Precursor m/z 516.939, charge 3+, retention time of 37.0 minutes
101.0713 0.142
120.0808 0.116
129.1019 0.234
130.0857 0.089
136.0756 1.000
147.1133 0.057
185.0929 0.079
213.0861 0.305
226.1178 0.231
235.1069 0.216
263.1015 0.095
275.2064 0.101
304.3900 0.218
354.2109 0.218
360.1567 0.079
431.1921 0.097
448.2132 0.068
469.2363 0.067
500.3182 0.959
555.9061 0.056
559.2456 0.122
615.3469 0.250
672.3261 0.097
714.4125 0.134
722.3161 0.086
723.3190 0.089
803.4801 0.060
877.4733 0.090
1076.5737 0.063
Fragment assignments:
m/z 147.11: y1 +K
m/z 275.21: y2 +K
m/z 500.32: y4 +PQ
m/z 615.35: y5 +D
m/z 714.41: y6 +V
m/z 877.47: y7 +Y
m/z 1076.57: y9 +AQ
m/z 672.33: b6
m/z 129.10: y1-H2O
m/z 130.09: y1-NH3
m/z 185.09: int PD-CO
m/z 213.09: int PD
m/z 226.12: int PQ
m/z 235.11: int DF-CO
m/z 263.10: int DF
m/z 354.21: int PQK
m/z 360.16: int PDF
m/z 431.19: int PDFA
m/z 469.24: int DPQK
m/z 559.25: int PDFAQ
m/z 722.32: int PDFAQY
m/z 101.07: immonium Q
m/z 120.08: immonium F
m/z 136.08: immonium Y
Best match: LPDFAQYVDPQKK
Match probability: 0.99
PTMs: none
Molecular formula: C72H109N17O21
Calculated mass: 1547.7984 Da
Intensity explained: 91%
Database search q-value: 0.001
Neutral mass: 1547.795 Da

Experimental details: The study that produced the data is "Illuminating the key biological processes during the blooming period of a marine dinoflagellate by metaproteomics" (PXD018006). Material from Prorocentrum donghaiense was analysed. Metaproteomic comparison of field-collected cells of the bloom-forming marine dinoflagellate Prorocentrum donghaiense at non-bloom, mid-bloom and late-bloom stages, asking how high biomass growth is sustained under low CO2 and inorganic nutrients. The deposited runs appear to be high-pH fractions of peptide samples. Conditions of this sample: material: cells (field phytoplankton); setting: coastal sea, dinoflagellate bloom area; extract: tryptic peptides, high-pH reversed-phase fraction. Enzymatic digestion was performed using trypsin. MS instrument: Q Exactive HF | fragmentation: HCD.